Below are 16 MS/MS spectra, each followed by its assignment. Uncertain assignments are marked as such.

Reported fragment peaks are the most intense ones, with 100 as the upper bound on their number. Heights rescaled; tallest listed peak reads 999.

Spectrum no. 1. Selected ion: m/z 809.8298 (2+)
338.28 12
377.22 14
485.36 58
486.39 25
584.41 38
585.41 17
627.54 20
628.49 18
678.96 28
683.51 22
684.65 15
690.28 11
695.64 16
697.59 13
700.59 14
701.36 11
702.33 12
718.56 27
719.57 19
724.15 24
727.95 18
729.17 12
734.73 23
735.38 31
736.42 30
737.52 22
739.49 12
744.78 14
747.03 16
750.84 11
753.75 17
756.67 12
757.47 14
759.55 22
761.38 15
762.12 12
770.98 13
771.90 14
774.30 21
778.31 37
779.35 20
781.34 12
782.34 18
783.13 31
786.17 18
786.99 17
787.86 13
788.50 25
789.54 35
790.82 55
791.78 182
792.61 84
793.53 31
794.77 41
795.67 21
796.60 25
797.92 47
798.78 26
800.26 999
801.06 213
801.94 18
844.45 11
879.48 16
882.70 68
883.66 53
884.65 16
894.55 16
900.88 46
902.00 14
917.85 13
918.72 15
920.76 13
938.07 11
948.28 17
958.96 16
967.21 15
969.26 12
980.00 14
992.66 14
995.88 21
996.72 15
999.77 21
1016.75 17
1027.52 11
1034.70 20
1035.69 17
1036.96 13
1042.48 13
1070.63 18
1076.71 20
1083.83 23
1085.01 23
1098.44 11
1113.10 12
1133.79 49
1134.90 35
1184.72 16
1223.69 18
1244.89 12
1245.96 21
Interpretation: no confident match

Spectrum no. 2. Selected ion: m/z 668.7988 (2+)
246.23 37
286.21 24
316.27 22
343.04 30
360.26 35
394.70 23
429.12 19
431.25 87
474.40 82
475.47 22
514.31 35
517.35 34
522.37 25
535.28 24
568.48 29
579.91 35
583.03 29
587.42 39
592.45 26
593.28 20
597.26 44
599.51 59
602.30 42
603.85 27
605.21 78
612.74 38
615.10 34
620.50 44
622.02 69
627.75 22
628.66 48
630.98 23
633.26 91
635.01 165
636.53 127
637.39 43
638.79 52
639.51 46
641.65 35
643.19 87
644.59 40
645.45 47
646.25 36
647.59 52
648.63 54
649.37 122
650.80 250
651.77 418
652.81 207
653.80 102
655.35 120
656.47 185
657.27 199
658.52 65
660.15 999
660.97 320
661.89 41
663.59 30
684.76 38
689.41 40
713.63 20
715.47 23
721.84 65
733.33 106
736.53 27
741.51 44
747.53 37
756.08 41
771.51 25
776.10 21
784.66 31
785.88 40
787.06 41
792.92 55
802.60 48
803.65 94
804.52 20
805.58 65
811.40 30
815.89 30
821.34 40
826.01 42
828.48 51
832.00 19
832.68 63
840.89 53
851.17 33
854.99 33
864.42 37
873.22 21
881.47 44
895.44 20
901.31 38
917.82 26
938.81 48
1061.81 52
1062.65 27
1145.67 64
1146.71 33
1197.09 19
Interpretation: QM(ox)GSDNTLNNAR
ID confidence: favoured
Annotation:
| m/z | ion |
|---|---|
| 246.23 | y2 |
| 360.26 | y3 |
| 474.40 | y4 |
| 587.42 | y5 |
| 535.28 | b5 |
| 649.37 | b6 |
| 733.33 | b7-NH3 |
| 660.15 | prec-H2O^2+ |
| 475.47 | y4 isotope |

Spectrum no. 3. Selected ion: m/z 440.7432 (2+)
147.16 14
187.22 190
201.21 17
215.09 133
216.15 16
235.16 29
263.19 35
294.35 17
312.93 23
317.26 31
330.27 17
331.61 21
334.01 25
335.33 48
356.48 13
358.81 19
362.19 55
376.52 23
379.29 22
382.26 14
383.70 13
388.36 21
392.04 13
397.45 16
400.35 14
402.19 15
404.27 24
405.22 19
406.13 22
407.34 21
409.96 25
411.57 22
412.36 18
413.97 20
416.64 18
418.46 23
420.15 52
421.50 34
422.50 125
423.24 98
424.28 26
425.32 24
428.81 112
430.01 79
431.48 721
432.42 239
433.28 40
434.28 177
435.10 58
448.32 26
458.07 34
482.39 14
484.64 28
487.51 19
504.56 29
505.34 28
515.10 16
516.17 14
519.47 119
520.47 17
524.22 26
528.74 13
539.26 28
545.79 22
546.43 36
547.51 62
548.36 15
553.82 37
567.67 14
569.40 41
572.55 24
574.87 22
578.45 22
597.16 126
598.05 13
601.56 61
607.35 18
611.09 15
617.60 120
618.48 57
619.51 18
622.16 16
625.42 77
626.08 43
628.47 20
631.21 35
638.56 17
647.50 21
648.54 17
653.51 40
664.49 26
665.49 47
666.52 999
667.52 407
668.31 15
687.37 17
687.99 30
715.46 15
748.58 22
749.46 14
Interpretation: DVFAITSK
ID confidence: probable
Annotation:
| m/z | ion |
|---|---|
| 335.33 | y3 |
| 448.32 | y4 |
| 519.47 | y5 |
| 666.52 | y6 |
| 215.09 | b2 |
| 362.19 | b3 |
| 546.43 | b5 |
| 647.50 | b6 |
| 317.26 | y3-H2O |
| 748.58 | y7-NH3 |
| 187.22 | a2 |
| 431.48 | prec-H2O^2+ |
| 520.47 | y5 isotope |
| 667.52 | y6 isotope |

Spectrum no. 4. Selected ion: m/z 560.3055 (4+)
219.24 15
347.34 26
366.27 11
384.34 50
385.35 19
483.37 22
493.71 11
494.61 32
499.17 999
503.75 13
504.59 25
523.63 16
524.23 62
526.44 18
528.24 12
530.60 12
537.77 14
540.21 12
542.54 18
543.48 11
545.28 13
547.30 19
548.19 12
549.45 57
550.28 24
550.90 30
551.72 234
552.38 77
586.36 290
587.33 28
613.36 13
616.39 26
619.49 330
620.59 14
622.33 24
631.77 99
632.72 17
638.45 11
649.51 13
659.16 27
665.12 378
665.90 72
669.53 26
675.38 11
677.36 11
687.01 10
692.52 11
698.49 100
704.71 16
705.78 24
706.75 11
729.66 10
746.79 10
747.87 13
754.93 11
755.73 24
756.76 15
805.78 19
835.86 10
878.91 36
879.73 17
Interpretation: FVHVSSAGVTRPDRPGLDLSK
ID confidence: probable
Annotation:
| m/z | ion |
|---|---|
| 347.34 | y3 |
| 549.45 | y10^2+ |
| 586.36 | y17^3+ |
| 665.12 | y19^3+ |
| 384.34 | b3 |
| 483.37 | b4 |
| 631.77 | b18^3+ |
| 552.38 | b5-H2O |
| 619.49 | y18^3+ or b12^2+ |

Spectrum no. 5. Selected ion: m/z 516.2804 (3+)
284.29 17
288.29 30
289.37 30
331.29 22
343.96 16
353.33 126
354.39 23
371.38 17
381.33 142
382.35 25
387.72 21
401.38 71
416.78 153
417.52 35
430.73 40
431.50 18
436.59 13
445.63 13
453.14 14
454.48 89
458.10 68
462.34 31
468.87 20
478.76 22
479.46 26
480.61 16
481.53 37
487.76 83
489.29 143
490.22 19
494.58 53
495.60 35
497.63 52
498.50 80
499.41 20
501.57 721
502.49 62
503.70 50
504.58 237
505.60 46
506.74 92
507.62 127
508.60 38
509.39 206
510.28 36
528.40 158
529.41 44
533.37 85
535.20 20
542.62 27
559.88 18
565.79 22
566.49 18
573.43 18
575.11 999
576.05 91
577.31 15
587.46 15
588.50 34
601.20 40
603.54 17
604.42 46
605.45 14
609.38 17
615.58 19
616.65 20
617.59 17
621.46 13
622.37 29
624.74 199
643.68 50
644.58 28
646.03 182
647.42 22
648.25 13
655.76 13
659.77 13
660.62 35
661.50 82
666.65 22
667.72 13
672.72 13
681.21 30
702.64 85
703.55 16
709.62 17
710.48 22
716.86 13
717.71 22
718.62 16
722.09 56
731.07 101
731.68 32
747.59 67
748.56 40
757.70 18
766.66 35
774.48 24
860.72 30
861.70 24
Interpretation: EGLVM(ox)SLDVNIGKR
ID confidence: favoured
Annotation:
| m/z | ion |
|---|---|
| 501.57 | y9^2+ |
| 575.11 | y10^2+ |
| 624.74 | y11^2+ |
| 416.78 | y11^3+ |
| 454.48 | y12^3+ |
| 381.33 | b4-H2O |
| 382.35 | b4-H2O isotope |

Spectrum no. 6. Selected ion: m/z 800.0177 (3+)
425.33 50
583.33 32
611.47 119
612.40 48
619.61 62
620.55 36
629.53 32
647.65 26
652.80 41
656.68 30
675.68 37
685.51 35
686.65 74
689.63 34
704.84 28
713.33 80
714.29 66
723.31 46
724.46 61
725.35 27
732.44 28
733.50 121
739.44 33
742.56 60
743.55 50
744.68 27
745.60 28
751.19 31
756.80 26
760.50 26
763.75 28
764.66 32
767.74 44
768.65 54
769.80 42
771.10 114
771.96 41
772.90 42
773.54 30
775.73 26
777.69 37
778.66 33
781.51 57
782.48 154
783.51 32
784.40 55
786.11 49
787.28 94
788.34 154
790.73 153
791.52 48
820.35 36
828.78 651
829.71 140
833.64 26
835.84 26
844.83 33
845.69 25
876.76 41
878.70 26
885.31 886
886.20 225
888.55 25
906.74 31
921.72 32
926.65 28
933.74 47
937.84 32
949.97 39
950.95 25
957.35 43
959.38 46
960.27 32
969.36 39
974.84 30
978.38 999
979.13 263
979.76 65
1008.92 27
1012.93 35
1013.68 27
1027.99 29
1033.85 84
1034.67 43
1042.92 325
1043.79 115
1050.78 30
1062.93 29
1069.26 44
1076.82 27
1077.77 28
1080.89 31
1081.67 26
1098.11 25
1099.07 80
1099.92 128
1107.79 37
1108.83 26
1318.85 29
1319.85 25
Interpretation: no confident match

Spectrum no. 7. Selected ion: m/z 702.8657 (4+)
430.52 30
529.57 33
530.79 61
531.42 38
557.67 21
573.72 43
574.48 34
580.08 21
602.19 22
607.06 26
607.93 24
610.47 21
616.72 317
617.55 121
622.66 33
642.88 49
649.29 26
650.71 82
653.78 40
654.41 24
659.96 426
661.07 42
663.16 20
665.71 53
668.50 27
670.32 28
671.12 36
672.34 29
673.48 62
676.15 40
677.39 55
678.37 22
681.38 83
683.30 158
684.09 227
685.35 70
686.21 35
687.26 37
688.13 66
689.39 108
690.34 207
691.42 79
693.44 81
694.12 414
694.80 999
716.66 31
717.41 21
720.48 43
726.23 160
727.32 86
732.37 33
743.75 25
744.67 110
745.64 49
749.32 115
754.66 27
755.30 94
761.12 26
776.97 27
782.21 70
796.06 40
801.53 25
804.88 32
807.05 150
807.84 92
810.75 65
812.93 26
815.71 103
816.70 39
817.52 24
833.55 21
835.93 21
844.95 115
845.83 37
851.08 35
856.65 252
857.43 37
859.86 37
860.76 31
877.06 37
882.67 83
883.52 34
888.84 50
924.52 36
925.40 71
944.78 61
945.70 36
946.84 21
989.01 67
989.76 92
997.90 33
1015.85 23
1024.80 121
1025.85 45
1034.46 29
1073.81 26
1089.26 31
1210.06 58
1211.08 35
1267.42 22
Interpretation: QNHTYRPNRPLTEQEEAQSVGLLK
ID confidence: probable
Annotation:
| m/z | ion |
|---|---|
| 430.52 | y4 |
| 529.57 | y5 |
| 616.72 | y6 |
| 744.67 | y7 |
| 815.71 | y8 |
| 944.78 | y9 |
| 1073.81 | y10 |
| 689.39 | b17^3+ or b11^2+ |
| 617.55 | y6 isotope |
| 745.64 | y7 isotope |
| 816.70 | y8 isotope |
| 945.70 | y9 isotope |

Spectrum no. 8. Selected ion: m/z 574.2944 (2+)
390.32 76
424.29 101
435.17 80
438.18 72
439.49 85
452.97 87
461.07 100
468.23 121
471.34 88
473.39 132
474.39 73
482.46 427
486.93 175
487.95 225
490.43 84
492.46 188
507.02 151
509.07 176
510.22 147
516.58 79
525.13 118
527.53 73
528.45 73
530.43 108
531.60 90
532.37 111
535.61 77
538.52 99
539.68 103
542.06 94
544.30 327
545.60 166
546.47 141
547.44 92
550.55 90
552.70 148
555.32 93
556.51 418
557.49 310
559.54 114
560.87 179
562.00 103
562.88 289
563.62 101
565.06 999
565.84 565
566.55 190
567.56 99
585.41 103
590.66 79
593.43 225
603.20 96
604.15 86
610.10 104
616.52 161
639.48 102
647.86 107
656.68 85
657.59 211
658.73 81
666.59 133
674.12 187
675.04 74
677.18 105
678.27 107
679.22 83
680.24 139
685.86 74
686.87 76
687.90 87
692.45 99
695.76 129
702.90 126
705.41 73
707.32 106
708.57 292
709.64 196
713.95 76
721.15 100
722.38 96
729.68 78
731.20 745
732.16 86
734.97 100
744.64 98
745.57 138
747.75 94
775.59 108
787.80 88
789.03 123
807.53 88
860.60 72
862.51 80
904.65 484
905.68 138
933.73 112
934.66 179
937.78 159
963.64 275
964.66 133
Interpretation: AISM(ox)LGWEPK
ID confidence: uncertain
Annotation:
| m/z | ion |
|---|---|
| 559.54 | y4 |
| 616.52 | y5 |
| 729.68 | y6 |
| 963.64 | y8 |
| 482.46 | y8^2+ |
| 532.37 | b5 |
| 775.59 | b7 |
| 904.65 | b8 |
| 565.06 | prec-H2O^2+ |
| 905.68 | b8 isotope |
| 964.66 | y8 isotope |

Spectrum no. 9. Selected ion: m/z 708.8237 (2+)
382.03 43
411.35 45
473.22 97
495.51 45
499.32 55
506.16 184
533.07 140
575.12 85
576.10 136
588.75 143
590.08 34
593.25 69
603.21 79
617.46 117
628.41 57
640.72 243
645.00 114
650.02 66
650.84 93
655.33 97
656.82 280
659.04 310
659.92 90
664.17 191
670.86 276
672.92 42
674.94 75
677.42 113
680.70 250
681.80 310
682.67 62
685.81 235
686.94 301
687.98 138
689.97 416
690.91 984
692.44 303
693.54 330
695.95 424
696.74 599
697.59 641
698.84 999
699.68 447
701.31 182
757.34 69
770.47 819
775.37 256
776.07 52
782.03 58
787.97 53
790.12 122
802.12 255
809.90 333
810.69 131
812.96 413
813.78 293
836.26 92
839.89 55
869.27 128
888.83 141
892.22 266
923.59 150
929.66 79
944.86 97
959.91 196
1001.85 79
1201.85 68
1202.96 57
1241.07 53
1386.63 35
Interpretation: none found

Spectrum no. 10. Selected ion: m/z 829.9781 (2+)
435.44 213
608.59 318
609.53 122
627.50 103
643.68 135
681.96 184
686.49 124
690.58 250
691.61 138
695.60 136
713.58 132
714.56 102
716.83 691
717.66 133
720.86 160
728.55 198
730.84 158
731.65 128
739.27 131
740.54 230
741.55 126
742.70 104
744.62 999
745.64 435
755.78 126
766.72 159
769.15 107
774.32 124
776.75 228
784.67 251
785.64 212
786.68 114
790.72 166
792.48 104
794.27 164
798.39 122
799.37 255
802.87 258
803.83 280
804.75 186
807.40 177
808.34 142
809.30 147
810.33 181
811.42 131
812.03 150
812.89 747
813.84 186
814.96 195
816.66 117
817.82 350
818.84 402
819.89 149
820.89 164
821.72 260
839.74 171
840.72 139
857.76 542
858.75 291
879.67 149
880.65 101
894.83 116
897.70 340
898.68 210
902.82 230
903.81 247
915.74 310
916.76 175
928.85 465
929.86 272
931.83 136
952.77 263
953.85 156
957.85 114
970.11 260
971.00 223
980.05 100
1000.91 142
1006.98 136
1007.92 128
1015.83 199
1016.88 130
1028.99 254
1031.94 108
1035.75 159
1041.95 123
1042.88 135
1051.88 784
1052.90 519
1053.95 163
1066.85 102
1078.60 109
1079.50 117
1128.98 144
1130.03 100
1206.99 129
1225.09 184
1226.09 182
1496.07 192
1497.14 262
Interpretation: ATSISASLAIPLVYPR
ID confidence: favoured
Annotation:
| m/z | ion |
|---|---|
| 435.44 | y3 |
| 744.62 | y6 |
| 857.76 | y7 |
| 928.85 | y8 |
| 1041.95 | y9 |
| 1128.98 | y10 |
| 915.74 | b10 |
| 839.74 | y7-H2O |
| 713.58 | b8-H2O |
| 784.67 | b9-H2O |
| 897.70 | b10-H2O |
| 745.64 | y6 isotope |
| 858.75 | y7 isotope |
| 898.68 | b10-H2O isotope |
| 916.76 | b10 isotope |
| 929.86 | y8 isotope |
| 1130.03 | y10 isotope |

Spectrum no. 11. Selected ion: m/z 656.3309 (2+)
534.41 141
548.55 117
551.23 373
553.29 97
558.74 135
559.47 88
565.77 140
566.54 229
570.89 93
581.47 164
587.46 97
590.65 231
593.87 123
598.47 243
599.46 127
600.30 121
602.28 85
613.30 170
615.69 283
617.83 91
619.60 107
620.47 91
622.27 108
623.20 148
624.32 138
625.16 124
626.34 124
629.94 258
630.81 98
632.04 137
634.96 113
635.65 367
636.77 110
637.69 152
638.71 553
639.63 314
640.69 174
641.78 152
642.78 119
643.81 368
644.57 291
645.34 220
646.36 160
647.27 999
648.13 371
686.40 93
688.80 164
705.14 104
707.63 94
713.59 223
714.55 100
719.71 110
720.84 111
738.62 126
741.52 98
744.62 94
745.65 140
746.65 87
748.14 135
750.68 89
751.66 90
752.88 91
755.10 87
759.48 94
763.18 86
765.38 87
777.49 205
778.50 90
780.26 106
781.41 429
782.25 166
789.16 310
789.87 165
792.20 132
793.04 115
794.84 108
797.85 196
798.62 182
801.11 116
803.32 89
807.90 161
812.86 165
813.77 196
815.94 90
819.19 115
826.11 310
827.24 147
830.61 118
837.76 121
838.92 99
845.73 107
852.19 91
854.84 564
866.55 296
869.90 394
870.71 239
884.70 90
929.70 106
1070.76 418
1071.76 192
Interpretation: LQGFFEGQVMR
ID confidence: outside chance
Annotation:
| m/z | ion |
|---|---|
| 590.65 | y5 |
| 866.55 | y7 |
| 1070.76 | y9 |
| 647.27 | prec-H2O^2+ |
| 1071.76 | y9 isotope |

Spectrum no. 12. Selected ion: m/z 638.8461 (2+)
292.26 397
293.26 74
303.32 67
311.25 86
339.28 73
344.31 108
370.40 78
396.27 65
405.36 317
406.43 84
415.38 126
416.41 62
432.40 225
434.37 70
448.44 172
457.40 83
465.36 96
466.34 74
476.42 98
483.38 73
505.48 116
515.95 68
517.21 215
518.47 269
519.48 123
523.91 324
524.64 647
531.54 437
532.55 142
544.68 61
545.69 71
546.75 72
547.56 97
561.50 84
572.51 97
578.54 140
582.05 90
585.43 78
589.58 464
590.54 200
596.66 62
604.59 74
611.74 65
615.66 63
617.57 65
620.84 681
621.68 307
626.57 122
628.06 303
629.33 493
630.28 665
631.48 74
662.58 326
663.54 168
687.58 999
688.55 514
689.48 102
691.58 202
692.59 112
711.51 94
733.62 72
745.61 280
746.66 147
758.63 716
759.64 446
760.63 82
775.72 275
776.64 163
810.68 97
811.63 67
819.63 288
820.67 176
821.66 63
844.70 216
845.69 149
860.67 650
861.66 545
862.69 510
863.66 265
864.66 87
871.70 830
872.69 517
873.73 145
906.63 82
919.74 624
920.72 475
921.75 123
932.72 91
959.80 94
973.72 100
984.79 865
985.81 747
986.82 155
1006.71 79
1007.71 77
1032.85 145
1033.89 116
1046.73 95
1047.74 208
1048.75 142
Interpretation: unidentified

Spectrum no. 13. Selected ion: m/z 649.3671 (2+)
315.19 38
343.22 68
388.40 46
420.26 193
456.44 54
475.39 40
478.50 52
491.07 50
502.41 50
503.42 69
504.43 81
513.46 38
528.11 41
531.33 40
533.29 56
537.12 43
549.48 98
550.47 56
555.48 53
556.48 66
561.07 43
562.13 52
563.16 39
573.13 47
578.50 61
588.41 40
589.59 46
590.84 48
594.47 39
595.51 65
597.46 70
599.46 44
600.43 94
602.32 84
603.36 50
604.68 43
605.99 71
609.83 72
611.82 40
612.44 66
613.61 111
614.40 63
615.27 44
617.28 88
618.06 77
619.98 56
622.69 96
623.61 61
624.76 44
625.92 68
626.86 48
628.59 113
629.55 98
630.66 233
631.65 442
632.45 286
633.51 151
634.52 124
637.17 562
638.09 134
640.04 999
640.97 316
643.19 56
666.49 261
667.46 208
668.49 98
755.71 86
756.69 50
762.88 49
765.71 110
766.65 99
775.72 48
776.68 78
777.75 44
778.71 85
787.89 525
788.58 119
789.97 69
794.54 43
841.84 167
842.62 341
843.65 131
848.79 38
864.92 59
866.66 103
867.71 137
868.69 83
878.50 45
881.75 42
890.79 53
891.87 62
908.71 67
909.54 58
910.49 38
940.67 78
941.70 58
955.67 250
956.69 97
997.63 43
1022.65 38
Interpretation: unidentified

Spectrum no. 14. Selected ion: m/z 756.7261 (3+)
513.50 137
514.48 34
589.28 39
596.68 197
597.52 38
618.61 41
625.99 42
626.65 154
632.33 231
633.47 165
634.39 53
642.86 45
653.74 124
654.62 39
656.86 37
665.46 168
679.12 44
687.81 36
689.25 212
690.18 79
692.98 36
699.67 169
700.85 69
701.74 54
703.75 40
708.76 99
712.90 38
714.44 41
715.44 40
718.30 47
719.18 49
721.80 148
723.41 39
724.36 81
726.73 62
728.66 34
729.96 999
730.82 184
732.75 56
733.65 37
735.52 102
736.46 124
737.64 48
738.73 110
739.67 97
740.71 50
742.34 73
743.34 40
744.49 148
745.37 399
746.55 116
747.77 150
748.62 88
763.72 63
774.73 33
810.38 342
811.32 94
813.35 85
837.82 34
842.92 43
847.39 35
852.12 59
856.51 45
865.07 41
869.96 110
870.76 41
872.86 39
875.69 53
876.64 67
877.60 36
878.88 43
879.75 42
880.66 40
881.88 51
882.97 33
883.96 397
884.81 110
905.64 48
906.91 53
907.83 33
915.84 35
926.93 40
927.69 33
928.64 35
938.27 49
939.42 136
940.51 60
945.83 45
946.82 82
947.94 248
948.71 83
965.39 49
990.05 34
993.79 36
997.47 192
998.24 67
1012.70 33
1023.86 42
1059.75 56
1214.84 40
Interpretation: QFVQM(ox)IEANPAM(ox)LHLPQLR
ID confidence: favoured
Annotation:
| m/z | ion |
|---|---|
| 513.50 | y4 |
| 876.64 | y7 |
| 596.68 | y10^2+ |
| 653.74 | y11^2+ |
| 689.25 | y12^2+ |
| 810.38 | y14^2+ |
| 883.96 | y15^2+ |
| 947.94 | y16^2+ |
| 997.47 | y17^2+ |
| 632.33 | b5-H2O or y16^3+ |
| 744.49 | b13-H2O^2+ or y13-H2O^2+ |
| 745.37 | y6-H2O or b6-H2O |
| 514.48 | y4 isotope |
| 877.60 | y7 isotope |

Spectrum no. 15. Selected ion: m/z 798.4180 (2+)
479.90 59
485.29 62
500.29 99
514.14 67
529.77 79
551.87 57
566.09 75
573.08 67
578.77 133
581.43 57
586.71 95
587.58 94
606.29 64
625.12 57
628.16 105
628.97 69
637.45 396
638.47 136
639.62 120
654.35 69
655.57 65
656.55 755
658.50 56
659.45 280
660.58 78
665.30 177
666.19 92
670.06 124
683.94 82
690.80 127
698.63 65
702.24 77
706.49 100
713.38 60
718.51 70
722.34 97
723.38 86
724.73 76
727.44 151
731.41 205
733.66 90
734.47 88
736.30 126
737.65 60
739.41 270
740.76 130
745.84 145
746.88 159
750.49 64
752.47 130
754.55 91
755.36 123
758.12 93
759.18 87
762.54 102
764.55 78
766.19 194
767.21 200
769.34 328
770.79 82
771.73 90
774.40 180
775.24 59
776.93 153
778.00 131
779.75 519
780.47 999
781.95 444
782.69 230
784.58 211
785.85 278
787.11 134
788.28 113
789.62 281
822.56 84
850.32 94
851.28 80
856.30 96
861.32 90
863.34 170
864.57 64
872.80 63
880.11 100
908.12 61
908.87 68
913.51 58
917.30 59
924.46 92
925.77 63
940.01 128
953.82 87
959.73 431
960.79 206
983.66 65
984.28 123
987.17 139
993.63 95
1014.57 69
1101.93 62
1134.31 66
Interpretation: unidentified

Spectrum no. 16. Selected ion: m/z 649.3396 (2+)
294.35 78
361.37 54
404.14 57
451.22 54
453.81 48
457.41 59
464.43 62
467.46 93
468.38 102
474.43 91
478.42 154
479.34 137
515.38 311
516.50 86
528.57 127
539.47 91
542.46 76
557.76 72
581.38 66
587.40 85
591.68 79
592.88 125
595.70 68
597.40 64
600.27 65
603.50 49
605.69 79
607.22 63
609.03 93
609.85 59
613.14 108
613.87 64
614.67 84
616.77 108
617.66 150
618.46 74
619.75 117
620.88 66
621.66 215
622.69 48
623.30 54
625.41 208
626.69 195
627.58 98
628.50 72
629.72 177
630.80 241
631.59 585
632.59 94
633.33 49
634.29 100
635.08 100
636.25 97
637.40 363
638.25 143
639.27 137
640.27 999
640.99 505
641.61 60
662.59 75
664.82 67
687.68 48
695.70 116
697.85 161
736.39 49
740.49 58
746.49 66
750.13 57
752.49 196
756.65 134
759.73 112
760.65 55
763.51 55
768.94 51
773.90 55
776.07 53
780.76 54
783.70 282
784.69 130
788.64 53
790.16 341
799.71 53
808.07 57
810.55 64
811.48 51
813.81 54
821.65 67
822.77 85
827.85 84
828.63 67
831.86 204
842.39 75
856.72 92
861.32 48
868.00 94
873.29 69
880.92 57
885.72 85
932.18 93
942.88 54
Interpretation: unidentified

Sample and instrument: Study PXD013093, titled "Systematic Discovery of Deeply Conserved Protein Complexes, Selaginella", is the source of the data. The sample was prepared from Selaginella moellendorffii. Protease used: trypsin. The mass spectrometer used for acquisition was Orbitrap Fusion Lumos. Low-resolution MS/MS; allow 0.5 m/z on fragment masses.